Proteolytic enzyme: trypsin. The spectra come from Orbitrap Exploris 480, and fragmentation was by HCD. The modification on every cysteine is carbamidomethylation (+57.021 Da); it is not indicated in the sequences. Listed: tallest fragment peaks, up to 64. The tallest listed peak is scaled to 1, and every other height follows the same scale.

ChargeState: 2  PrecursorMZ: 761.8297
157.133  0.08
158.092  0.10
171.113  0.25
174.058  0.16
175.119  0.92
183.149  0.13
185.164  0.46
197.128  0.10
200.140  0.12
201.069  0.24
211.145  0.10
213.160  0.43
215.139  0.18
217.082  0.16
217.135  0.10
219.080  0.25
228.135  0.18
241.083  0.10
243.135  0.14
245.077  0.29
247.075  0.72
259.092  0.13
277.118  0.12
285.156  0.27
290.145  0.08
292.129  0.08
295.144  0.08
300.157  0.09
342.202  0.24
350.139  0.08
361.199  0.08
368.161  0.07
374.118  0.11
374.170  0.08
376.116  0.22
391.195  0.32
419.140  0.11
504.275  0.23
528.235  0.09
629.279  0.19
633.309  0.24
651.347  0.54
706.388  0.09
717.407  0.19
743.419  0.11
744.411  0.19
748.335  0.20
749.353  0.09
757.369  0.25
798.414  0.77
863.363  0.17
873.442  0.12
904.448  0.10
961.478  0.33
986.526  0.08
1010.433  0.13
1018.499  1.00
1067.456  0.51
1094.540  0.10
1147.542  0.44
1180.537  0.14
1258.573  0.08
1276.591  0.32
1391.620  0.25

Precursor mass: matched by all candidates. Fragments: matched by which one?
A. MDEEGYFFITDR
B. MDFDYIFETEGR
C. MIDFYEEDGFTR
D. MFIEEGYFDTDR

Candidate A, MDEEGYFFITDR. Matching b and y ions: 13 for A, 4 for B, 2 for C and 4 for D.

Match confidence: 99%
Peak annotations: 175.119 [y(1)], 290.145 [y(2)], 391.195 [y(3)], 504.275 [y(4)], 651.347 [y(5)], 798.414 [y(6)], 961.478 [y(7)], 1018.499 [y(8)], 1147.542 [y(9)], 1276.591 [y(10)], 1391.620 [y(11)], 247.075 [b(2)], 376.116 [b(3)], 158.092 [y(1)-NH3], 374.170 [y(3)-NH3], 1258.573 [y(10)-H2O], 219.080 [a(2)], 197.128 [internal IT-H2O], 215.139 [internal IT], 217.082 [internal TD], 241.083 [internal EE-H2O], 245.077 [internal DE], 259.092 [internal EE], 295.144 [internal FF], 368.161 [internal GYF], 374.118 [internal DEE]